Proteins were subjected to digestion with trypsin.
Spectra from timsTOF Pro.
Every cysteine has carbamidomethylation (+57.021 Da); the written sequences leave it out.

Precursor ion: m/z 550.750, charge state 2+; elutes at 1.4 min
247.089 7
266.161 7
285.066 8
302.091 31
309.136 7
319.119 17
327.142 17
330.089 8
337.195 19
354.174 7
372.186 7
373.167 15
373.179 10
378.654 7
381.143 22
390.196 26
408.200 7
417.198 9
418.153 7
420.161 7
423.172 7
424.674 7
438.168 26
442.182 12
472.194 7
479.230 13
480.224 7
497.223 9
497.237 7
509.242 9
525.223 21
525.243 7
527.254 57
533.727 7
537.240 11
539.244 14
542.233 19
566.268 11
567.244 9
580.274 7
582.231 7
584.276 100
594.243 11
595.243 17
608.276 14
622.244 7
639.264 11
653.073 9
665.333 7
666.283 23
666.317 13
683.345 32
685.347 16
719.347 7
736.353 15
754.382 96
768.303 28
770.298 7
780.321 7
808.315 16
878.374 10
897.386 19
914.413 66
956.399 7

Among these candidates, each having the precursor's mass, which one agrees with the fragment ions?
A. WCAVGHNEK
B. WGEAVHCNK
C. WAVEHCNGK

Chosen: A (WCAVGHNEK).

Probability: 99%
Assigned peaks:
319.119	a2
372.186	y3-H2O
373.167	y3-NH3
390.196	y3
408.200	int. VGHN
418.153	b3
438.168	int. GHNE
509.242	y4-H2O
527.254	y4
542.233	precursor-NH3 2+
566.268	y5-H2O
567.244	y5-NH3
584.276	y5
665.333	y6-H2O
666.317	y6-NH3
683.345	y6
754.382	y7
808.315	b7-NH3
897.386	y8-NH3
914.413	y8